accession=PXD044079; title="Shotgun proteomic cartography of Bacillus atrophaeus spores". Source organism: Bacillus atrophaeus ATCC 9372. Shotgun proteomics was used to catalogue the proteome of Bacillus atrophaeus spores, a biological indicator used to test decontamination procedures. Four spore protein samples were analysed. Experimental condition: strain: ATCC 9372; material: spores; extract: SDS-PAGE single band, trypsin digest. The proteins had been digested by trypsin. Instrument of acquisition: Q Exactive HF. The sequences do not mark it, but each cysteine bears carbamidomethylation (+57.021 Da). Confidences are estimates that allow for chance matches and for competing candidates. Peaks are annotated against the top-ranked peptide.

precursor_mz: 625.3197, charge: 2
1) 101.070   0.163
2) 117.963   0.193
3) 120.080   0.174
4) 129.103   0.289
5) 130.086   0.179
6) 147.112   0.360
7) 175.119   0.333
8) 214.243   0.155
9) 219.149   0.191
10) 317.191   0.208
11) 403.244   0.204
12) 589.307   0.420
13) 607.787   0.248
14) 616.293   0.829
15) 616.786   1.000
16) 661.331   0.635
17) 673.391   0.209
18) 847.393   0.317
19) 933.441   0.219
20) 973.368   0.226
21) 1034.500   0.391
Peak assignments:
175.119  y1
317.191  y3
661.331  y6
847.393  y8
403.244  b3
589.307  b5
933.441  b8
219.149  a2
101.070  imm. Q
120.080  imm. F
Putative peptide: VFRADSQEAAR (confidence 0.90)
Formula: C52H84N18O18
Calculated monoisotopic mass: 1248.6211 Da
Mass error: +3.0 ppm
Intensity explained: 41%
Bond coverage: 4 of 10
Protein match: DUF4097 domain-containing protein (BATR1942_15440, A0ABM5M1I2)
Residues: 136-146
Species: Bacillus atrophaeus
Observed mass: 1248.625 Da
Stretches of unproven order: V1-R3, A4-D5, S6-E8